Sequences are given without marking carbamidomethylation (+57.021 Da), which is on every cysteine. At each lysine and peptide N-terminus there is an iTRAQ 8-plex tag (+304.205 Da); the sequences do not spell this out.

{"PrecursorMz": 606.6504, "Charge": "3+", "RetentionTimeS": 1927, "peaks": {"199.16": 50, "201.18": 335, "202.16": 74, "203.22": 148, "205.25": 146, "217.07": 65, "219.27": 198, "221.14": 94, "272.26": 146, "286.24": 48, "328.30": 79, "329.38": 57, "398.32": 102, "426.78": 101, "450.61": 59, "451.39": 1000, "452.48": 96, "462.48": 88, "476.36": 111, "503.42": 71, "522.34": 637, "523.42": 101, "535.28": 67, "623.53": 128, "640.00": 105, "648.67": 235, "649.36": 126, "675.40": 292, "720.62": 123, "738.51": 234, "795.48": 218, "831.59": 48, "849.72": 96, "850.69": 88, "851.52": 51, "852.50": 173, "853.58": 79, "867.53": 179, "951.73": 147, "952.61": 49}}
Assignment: DDLM[+15.9949]GVEDTAK
ID confidence: 0.99
Alternative assignments: nothing close
PTMs: oxidation on M4 | Error: -2.4 ppm | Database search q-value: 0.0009 | From protein: Vacuolar protein sorting-associated protein 52 homolog (Vps52, O55166) | Measured neutral mass: 1816.929 Da | Order not shown by the fragments: D1-D2, L3-M4
Peak labels:
m/z 398.32: b4++
m/z 426.78: b5++
m/z 451.39: y1
m/z 452.48: y1 M+1
m/z 476.36: b6++
m/z 503.42: y7-H2O++
m/z 522.34: y2
m/z 523.42: y2 M+1
m/z 535.28: b2
m/z 623.53: y3
m/z 640.00: b9-H2O++
m/z 675.40: b10-H2O++
m/z 738.51: y4
m/z 795.48: b4
m/z 852.50: b5
m/z 853.58: b5 M+1
m/z 867.53: y5

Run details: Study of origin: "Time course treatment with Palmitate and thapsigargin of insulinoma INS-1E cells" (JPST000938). Sample species: Rattus rattus. Sample details: material: INS-1E insulinoma cells; strain: INS-1E. Enzymatic digestion was performed using trypsin. The fragmentation method was CID, and the measurements were made on LTQ Orbitrap Velos. Fragment masses are of low resolution, good to about 0.5 m/z.